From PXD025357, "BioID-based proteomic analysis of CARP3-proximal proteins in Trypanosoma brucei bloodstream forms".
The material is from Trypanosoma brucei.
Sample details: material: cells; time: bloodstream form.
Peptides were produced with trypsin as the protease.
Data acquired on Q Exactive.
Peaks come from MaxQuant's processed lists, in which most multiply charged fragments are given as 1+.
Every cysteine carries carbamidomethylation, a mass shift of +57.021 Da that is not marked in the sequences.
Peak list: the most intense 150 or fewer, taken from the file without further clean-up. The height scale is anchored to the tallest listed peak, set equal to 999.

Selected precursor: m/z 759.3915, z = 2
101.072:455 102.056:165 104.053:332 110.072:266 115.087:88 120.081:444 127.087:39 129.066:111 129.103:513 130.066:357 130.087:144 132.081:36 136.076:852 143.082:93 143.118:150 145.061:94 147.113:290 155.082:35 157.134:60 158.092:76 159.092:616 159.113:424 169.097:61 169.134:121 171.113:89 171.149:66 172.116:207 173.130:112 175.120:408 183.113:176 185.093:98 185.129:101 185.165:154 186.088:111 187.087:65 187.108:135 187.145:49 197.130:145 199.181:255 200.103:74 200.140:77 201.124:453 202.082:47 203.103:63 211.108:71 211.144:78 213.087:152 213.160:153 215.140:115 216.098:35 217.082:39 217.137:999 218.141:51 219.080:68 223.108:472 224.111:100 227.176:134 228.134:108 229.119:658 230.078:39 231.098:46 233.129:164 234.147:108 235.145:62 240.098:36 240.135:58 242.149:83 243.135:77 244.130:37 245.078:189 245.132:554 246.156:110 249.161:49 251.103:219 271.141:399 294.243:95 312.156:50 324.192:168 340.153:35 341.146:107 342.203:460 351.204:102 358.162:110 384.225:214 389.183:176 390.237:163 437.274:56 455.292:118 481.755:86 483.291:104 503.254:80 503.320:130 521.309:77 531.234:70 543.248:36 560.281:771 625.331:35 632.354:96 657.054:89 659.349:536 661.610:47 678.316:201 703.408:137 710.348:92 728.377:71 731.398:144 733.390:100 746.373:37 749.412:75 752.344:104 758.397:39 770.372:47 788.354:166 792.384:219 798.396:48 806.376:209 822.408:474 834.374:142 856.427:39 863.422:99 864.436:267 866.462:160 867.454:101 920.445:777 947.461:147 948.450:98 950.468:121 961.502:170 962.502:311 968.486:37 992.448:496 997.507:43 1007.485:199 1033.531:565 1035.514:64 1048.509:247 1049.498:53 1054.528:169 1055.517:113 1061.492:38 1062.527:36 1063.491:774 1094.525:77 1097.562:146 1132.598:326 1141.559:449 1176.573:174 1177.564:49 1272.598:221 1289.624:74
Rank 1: EVLIAWQCELEK (fairly high, 90%)
Mods: only the fixed ones
Molecular formula: C68H108N16O21S
Calculated monoisotopic mass: 1516.7596 Da
Backbone bonds with an ion: 7 of 11
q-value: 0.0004
Species: Trypanosoma brucei
Observed mass: 1516.768 Da
Marked peaks: 101.072 Imm-Q | 102.056 a1 | 129.103 y1-18 | 130.087 y1-17 | 147.113 y1 | 159.092 Imm-W | 201.124 a2 | 211.108 b2-18 | 229.119 b2 | 324.192 b3-18 | 342.203 b3 | 437.274 b4-18 | 455.292 b4 | 678.316 y5 | 788.354 y6-18 | 806.376 y6 | 992.448 y7 | 1063.491 y8 | 1176.573 y9